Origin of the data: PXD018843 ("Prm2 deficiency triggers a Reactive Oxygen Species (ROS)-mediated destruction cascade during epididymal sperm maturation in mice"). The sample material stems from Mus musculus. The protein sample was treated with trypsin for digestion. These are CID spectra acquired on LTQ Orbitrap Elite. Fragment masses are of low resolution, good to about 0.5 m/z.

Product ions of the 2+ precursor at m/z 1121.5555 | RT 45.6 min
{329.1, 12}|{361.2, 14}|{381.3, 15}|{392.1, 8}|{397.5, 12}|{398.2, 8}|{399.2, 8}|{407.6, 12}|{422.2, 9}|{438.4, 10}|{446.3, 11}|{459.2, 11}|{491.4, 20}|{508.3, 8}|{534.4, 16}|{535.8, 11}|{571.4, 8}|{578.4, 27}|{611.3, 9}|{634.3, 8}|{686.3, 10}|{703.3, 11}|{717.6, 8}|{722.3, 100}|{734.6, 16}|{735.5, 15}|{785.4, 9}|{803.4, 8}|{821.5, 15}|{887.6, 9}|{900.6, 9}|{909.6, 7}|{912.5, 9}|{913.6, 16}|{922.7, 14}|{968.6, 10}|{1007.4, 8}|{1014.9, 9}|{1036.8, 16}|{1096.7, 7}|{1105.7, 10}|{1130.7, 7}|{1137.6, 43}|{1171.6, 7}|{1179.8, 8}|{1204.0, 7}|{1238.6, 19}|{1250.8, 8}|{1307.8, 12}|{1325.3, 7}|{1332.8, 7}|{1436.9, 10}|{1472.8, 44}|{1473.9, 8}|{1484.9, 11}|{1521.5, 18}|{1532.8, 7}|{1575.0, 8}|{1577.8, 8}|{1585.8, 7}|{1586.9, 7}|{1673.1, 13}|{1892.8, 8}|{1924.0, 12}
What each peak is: 491.4 -> y5; 578.4 -> y6; 722.3 -> y8; 821.5 -> y9; 922.7 -> y10; 1036.8 -> y11; 1137.6 -> y12; 1238.6 -> y13; 1472.8 -> y15; 1585.8 -> y16; 1673.1 -> y17; 1105.7 -> b11; 1577.8 -> b16; 803.4 -> y9-18; 1307.8 -> y14-18; 900.6 -> b9-17; 1473.9 -> y15 M+1; 1586.9 -> y16 M+1
Shortlist:
  TTNGPVSLFSTTNTVGSSGTTGR [0.99]
Molecular formula: C92H152N28O37; Theoretical neutral mass: 2241.0873 Da; Mass error: +4.1 ppm; Explained intensity: 45%; Bond coverage: 12 of 22; Protein: Protein MENT (Ment, Q569E4); Position in protein: 125-147; Neutral mass: 2241.096 Da; Residues whose order the peaks leave open: T1-V6, F9-S10, G19-R23